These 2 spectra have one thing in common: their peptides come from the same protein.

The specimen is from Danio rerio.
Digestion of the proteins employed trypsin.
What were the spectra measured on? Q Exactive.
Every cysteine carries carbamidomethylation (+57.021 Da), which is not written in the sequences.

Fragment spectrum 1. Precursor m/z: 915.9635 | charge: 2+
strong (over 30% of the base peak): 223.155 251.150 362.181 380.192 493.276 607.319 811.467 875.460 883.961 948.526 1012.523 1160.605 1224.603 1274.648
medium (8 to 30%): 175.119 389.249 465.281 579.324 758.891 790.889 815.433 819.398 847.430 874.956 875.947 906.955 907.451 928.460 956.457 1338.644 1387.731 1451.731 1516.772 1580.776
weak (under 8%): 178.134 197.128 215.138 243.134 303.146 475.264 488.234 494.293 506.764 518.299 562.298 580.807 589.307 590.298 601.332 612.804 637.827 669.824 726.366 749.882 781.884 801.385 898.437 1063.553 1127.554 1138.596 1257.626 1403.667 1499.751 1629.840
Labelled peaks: {"y1 +R": 175.119, "y3 +TL": 389.249, "y7": 875.460, "y8 +H": 1012.523, "y8^2": 506.764, "y9 +D": 1127.554, "y10 +P": 1224.603, "y10^2": 612.804, "y11 +N": 1338.644, "y11^2": 669.824, "y12 +I": 1451.731, "y12^2": 726.366, "y13 +E": 1580.776, "y13^2": 790.889, "y14^2 +L": 847.430, "b2 +HL": 251.150, "b3 +E": 380.192, "b4 +I": 493.276, "b5 +N": 607.319, "b7 +PD": 819.398, "b8 +H": 956.457, "y5-CH4SO": 601.332, "y7-CH4SO": 811.467, "y8-CH4SO": 948.526, "y9-CH4SO": 1063.553, "y10-CH4SO": 1160.605, "y10-CH4SO^2": 580.807, "y11-CH4SO": 1274.648, "y11-CH4SO^2": 637.827, "y12-CH4SO": 1387.731, "y13-CH4SO": 1516.772, "y13-CH4SO^2": 758.891, "y13-H2O^2": 781.884, "y14-CH4SO^2": 815.433, "b3-H2O": 362.181, "b4-H2O": 475.264, "b5-H2O": 589.307, "b5-NH3": 590.298, "b7-H2O": 801.385, "a2": 223.155, "a4": 465.281, "a5": 579.324, "a8": 928.460, "prec-CH4SO^2": 883.961, "prec-H2O^2": 906.955, "prec-NH3^2": 907.451, "int(TL-H2O)": 197.128, "int(TL)": 215.138, "int(LE)": 243.134}
First choice: HLEINPDHPIM(ox)ETLR (confidence 99%)

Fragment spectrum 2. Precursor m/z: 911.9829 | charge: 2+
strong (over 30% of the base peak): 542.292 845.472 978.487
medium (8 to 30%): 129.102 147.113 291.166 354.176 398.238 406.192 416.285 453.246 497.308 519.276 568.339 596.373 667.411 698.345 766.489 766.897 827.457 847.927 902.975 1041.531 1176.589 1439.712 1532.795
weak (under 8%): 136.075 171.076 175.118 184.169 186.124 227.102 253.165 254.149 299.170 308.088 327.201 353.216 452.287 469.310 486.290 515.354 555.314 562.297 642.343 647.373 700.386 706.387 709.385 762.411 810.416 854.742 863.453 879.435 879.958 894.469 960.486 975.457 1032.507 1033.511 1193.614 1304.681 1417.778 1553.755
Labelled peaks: {"y1 +K": 147.113, "y3 +SG": 291.166, "y4 +D": 406.192, "y5 +L": 519.276, "y6 +K": 647.373, "y8 +PT": 845.472, "y14": 1553.755, "b4": 562.297, "b6 +SL": 762.411, "b7 +T": 863.453, "b8 +D": 978.487, "b10 +PT": 1176.589, "b11 +K": 1304.681, "b12 +L": 1417.778, "b12^2": 709.385, "b13 +D": 1532.795, "b13^2": 766.897, "b14^2 +S": 810.416, "y1-H2O": 129.102, "y2-H2O": 186.124, "y8-H2O": 827.457, "b2-NH3": 253.165, "b12-H2O^2": 700.386, "prec-H2O^2": 902.975, "int(PTK)": 327.201, "int(PTKLD)": 555.314, "int(PTKLDS)": 642.343, "imm(Y)": 136.075}
First choice: IRYESLTDPTKLDSGK (confidence 99%)

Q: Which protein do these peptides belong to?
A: Heat shock protein HSP 90-beta (hsp90ab1, O57521).

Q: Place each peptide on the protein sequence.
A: IRYESLTDPTKLDSGK (53-68), HLEINPDHPIMETLR (624-638).

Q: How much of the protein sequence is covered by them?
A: Residues covered: 31; residues in the protein: 725; coverage: 4%.